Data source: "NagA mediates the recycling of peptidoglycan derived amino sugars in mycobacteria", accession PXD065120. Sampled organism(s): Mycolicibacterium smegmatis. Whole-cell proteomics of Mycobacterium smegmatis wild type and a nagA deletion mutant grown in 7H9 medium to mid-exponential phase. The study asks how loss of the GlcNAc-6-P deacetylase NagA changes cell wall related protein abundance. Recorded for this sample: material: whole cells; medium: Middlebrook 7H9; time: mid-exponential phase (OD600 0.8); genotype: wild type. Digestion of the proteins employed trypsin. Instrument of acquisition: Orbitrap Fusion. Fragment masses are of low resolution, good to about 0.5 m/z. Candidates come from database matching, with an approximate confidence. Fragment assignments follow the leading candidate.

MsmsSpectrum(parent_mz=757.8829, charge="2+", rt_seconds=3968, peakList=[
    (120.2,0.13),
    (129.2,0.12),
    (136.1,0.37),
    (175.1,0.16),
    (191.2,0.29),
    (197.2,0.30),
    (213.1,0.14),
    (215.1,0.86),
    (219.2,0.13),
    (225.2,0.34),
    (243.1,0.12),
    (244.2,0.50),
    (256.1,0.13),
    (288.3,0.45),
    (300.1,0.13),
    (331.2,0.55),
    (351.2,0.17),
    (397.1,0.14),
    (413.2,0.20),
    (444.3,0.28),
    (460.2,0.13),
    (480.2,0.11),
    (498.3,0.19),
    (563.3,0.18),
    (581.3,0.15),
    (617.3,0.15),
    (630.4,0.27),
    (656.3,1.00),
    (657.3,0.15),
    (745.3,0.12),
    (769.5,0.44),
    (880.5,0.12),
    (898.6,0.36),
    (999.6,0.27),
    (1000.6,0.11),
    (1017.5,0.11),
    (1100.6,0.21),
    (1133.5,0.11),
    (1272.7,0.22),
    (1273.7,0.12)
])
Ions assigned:
244.2 y2
331.2 y3
444.3 y4
656.3 y6
769.5 y7
898.6 y8
999.6 y9
1100.6 y10
1272.7 y12
243.1 b2
300.1 b3
617.3 b6
129.2 y1-H2O
880.5 y8-H2O
225.2 b2-H2O
397.1 b4-H2O
498.3 b5-H2O
215.1 a2
657.3 y6 isotope
1000.6 y9 isotope
1273.7 y12 isotope
Best match: ELGDTTELPDISPK
Estimated probability: 0.99
Mods: none
Explained intensity: 64%
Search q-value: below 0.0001
Neutral mass: 1513.751 Da
Residues whose order the peaks leave open: E1-L2, P9-D10, P13-K14